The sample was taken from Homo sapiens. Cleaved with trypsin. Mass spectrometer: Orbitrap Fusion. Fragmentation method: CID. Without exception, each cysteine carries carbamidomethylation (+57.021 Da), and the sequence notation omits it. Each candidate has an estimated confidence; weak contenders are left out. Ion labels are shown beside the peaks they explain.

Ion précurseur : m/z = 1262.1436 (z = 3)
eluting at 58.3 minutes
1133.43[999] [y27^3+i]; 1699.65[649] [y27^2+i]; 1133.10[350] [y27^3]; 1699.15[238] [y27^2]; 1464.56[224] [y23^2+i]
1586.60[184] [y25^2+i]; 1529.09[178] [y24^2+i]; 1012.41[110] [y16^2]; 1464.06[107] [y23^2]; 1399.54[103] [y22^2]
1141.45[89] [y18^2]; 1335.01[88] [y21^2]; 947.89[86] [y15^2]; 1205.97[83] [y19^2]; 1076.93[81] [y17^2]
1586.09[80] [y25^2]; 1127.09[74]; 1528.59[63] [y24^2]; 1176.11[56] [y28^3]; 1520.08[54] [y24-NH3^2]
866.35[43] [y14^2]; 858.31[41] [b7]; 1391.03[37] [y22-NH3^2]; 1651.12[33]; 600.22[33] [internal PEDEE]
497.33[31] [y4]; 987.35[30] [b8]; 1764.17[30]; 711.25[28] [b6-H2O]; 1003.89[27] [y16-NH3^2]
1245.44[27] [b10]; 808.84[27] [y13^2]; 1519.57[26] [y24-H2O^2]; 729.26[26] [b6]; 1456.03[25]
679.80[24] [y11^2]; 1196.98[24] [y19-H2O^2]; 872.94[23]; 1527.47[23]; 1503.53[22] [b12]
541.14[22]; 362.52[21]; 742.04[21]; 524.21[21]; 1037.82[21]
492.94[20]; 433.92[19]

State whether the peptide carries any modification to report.
None to report.

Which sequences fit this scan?
  EEEPEDEEEEEEEEEYDEEEEEEDDDRPPK (confident)